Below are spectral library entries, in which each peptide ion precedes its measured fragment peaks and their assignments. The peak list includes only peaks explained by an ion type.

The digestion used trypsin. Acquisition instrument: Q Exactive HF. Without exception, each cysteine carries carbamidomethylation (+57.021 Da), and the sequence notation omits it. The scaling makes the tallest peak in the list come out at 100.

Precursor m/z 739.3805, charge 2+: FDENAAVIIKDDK
102.0554 7 imm. E
120.0809 100 imm. F
129.1023 47 y1-H2O
130.0864 16 y1-NH3
147.1127 32 y1
171.1127 6 int(AV)
213.1593 5 int(VI)
226.0815 6 int(EN-H2O)
235.1075 33 a2
242.1496 7 int(AAV)
242.1852 6 int(IK)
244.0919 14 int(EN)
244.1285 5 y2-H2O
245.0755 19 int(DE)
257.1230 7 int(NAA)
262.1385 28 y2
263.1022 63 b2
284.1963 17 int(AVI)
297.1194 7 int(ENA-H2O)
315.1306 5 int(ENA)
356.1909 12 int(NAAV)
359.1188 14 int(DEN)
377.1654 26 y3
392.1454 7 b3
430.1555 12 int(DENA)
470.2984 5 int(IIKD)
472.2405 5 int(IKDD)
487.2518 13 y4-H2O
489.1605 5 b4-NH3
505.2624 46 y4
577.2255 13 b5
600.3353 4 y5-H2O
618.3425 34 y5
631.2351 5 b6-NH3
648.2588 5 b6
731.4290 43 y6
830.4987 30 y7
831.4901 5 y7 M+1
901.5328 36 y8
972.5719 19 y9
1086.6104 12 y10
Est. probability: 99%

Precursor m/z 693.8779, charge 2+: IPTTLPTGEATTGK
102.0554 9 imm. E
129.1022 45 y1-H2O
130.0864 20 y1-NH3
147.1129 56 y1
183.1495 12 a2
187.1074 10 y2-NH3
204.1341 10 y2
211.1432 12 b2
282.1460 43 int(PTT-H2O)
300.1551 17 int(PTT)
385.2429 7 a4
395.2271 27 b4-H2O
406.2305 6 y4
413.2384 19 b4
431.2240 7 y9^2
663.3282 8 y7
746.3698 6 y8-H2O
861.4282 100 y9
974.5135 10 y10
1176.6128 6 y12
Est. probability: 99%